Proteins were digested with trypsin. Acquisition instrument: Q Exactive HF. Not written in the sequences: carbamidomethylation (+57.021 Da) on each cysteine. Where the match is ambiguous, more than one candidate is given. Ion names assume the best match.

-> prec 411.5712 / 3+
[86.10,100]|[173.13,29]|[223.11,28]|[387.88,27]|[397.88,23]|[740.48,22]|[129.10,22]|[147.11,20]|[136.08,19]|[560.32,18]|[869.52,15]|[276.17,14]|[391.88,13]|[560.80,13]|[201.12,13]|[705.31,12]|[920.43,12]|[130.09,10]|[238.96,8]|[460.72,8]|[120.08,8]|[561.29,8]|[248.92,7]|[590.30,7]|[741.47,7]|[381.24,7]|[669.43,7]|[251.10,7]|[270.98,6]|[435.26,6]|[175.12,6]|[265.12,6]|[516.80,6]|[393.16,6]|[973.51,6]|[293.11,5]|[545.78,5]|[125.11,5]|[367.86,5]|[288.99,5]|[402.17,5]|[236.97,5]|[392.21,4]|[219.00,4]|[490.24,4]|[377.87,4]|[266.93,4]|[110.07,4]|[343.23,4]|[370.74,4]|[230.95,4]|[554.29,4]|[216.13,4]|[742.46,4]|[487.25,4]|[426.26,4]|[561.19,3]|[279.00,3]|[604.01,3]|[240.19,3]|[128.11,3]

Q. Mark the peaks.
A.
mz,ion
86.10,imm(L/I)
129.10,y1-H2O
130.09,y1-NH3
136.08,imm(Y)
147.11,y1
173.13,a2
201.12,b2
223.11,internal SY-CO
251.10,internal SY
265.12,internal YE-CO
293.11,internal YE
343.23,y3
370.74,y7²⁺
426.26,y8-H2O²⁺
435.26,y8²⁺
516.80,y9²⁺
560.32,y10²⁺
669.43,y6
740.48,y7
869.52,y8

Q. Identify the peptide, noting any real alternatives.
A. LSYEAGRIPVK (confidence 99%)

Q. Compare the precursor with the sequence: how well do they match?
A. Taking 411.5714 as the calculated m/z, the error equals -0.6 ppm.

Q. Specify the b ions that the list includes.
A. b2.

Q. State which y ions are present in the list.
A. y1, y3, y6, y7, y8, y9 and y10.